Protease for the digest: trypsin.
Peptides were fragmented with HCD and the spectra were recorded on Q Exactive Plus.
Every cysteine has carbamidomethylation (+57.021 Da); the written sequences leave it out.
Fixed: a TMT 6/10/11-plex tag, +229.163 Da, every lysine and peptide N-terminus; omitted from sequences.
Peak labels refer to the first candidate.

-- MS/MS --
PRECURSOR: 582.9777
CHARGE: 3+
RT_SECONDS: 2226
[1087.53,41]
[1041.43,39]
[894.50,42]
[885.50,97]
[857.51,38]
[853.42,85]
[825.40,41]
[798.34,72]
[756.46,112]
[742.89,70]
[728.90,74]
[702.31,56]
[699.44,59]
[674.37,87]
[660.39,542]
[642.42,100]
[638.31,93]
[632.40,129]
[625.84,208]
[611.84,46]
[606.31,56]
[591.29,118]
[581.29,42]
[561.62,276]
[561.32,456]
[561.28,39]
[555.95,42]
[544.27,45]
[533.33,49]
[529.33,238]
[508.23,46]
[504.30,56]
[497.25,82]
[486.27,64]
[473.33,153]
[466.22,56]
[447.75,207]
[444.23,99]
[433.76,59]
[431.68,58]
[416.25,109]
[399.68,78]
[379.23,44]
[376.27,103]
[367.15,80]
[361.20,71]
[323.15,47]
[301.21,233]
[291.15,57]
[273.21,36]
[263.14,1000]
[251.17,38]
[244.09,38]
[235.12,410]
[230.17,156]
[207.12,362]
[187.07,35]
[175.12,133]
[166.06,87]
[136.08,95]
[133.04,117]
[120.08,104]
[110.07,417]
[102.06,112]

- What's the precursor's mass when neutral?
  By the relation M = (m/z − 1.00728) × 3, M is 1745.911 Da.

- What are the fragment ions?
  Imm-E 102.06, Imm-H 110.07, Imm-F 120.08, Imm-Y 136.08, internal-PH-CO 207.12, cleaved tag 230.17, internal-PH 235.12, internal-NE 244.09, y2+ 263.14, a1+ 273.21, b1+ 301.21, b6++ 447.75, y4+ 497.25, b7++ 504.30, a3+ 533.33, y9++ 544.27, b3+ 561.32, internal-PHLNE 591.29, b9++ 625.84, a4+ 632.40, b4+ 660.39, b10++ 674.37, b11++ 742.89, y7+ 853.42, b6+ 894.50, y9+ 1087.53

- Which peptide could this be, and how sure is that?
  APYVPHLNEPHPF
Reliability: very strong, 99%

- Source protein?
  FAD-binding FR-type domain-containing protein (DQK91_06940, A0A6P1ZMH2), residues 349 to 361; the same sequence is also encoded elsewhere (other genes: 1).

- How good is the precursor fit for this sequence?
  The error is +1.2 ppm relative to the theoretical m/z of 582.9770.

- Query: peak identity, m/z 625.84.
  The peak at m/z 625.84 belongs to b9++, i.e. the first 9 residues (APYVPHLNE), charge 2+.